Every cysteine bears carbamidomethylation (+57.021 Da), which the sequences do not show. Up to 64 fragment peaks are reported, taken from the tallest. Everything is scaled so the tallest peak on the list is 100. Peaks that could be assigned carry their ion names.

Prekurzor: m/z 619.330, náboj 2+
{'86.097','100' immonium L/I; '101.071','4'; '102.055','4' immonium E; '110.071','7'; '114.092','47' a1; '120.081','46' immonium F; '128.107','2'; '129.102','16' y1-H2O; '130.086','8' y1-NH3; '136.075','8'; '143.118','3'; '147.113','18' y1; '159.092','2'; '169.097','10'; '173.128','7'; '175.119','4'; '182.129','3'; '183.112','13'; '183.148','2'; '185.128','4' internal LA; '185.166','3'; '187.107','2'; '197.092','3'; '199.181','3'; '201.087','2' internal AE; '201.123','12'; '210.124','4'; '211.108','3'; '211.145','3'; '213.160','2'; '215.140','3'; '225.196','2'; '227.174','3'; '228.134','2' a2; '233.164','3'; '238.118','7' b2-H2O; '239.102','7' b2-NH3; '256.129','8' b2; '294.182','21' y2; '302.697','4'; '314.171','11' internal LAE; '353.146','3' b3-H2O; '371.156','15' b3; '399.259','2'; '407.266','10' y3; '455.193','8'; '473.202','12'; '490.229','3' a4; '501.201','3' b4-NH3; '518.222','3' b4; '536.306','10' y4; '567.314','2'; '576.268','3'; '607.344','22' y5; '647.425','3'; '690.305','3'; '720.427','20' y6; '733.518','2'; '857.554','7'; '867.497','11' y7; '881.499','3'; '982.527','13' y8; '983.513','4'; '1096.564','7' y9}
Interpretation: [Acetyl]-VNDFLAEIFK 99%
Molecular formula: C59H88N12O17 | Calculated mass: 1236.6390 Da | Bonds covered: 9 of 9 | Protein's organism: Homo sapiens | Measured neutral mass: 1236.645 Da | Order not fixed by the main ion series: none

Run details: Taxon: Homo sapiens. Experimental condition: strain: OVISE; material: cultured cells; genotype: ARID1A mutant with tet-inducible wild-type ARID1A; treatment: vehicle (DMSO); time: 96 h; medium: RPMI 1640 with 10% fetal calf serum. Enzymatic digestion was performed using trypsin. MS2 fragmentation method: HCD.